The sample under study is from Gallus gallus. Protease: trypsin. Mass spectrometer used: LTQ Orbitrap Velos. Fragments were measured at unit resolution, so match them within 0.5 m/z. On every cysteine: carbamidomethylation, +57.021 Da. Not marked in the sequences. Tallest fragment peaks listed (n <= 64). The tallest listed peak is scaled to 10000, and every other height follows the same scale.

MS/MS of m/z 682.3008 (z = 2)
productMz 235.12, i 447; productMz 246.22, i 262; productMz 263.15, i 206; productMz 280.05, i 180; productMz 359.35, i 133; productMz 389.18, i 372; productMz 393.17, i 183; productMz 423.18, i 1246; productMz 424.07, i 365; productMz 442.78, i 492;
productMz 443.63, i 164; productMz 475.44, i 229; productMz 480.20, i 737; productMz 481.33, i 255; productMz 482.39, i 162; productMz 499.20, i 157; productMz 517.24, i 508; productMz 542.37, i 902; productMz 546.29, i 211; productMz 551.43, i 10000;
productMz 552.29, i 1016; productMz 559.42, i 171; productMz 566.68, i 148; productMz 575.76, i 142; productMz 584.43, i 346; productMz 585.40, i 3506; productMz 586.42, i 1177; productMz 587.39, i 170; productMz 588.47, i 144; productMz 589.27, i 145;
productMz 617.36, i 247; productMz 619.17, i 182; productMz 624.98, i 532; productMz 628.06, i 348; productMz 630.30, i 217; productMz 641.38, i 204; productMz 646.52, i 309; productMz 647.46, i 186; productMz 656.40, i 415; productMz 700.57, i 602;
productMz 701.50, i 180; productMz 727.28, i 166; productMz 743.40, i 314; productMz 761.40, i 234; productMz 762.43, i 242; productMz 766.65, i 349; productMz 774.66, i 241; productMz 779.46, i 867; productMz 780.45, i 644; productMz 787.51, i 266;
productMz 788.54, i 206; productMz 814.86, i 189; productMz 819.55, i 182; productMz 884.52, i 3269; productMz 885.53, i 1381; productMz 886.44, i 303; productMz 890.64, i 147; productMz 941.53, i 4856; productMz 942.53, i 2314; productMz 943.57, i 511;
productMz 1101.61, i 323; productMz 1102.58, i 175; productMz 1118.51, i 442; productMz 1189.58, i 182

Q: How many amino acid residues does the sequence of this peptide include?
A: 12 residues long.

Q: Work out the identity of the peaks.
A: 235.12 [a2], 246.22 [y2], 263.15 [b2], 423.18 [b3], 424.07 [b3 iso1], 442.78 [y8(2+)], 480.20 [b4], 481.33 [b4 iso1], 542.37 [y10-H2O(2+)], 551.43 [y10(2+)], 585.40 [y5], 586.42 [y5 iso1], 624.98 [y11(2+)], 700.57 [y6], 701.50 [y6 iso1], 761.40 [b7-H2O], 779.46 [b7], 787.51 [y7], 884.52 [y8], 885.53 [y8 iso1], 941.53 [y9], 942.53 [y9 iso1], 1101.61 [y10], 1102.58 [y10 iso1], 1118.51 [b10], 1189.58 [b11]

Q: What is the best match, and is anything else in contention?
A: DFCGPSDPEIAR
Confidence: almost certain

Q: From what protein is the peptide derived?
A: Nucleoside diphosphate kinase homolog 7 (NME7, A0A8V0XQQ4), residues 323 to 334.